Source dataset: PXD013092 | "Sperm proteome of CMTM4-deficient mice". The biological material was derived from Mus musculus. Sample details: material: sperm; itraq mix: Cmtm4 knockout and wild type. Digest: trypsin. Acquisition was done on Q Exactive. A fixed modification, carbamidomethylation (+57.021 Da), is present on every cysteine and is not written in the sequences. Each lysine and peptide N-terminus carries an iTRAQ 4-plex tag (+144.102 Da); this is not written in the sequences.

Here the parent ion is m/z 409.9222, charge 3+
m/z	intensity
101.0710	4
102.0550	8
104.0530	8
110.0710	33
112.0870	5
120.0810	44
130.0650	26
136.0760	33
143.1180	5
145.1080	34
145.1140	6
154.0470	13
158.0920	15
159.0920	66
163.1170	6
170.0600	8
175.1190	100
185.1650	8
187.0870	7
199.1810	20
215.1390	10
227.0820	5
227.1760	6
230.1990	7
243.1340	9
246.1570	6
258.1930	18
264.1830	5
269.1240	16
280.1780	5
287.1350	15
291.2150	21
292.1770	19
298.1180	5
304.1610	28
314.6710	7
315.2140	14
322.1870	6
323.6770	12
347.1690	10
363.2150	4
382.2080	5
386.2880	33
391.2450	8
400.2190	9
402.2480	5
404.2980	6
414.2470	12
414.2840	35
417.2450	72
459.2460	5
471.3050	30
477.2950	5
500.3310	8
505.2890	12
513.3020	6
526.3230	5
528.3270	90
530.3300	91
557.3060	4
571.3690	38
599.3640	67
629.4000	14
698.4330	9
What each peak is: 175.1190 -> y1 | 304.1610 -> y2 | 417.2450 -> y3 | 530.3300 -> y4 | 629.4000 -> y5 | 258.1930 -> b1 | 315.2140 -> b2 | 414.2840 -> b3 | 471.3050 -> b4 | 528.3270 -> b5 | 599.3640 -> b6 | 698.4330 -> b7 | 158.0920 -> y1-NH3 | 287.1350 -> y2-NH3 | 400.2190 -> y3-NH3 | 513.3020 -> y4-NH3 | 230.1990 -> a1 | 386.2880 -> a3 | 500.3310 -> a5 | 571.3690 -> a6 | 199.1810 -> internal LL-CO | 215.1390 -> internal LE-CO | 227.1760 -> internal LL | 243.1340 -> internal LE | 102.0550 -> Imm-E | 112.0870 -> Imm-R-NH3 | 145.1080 -> tag ion
Proposed peptides: {"LGVGGAVLLER": "firm"}
Chemical formula: C52[13C]3H98N15[15N]O15; Monoisotopic mass: 1226.7469 Da; Precursor error: -1.7 ppm; Explained intensity: 63%; Bond coverage: 10 of 10; Protein match: Sarcosine dehydrogenase, mitochondrial (Sardh, Q99LB7); Residues: 89-99; Taxon: Mus musculus; Residues the ladder does not order: none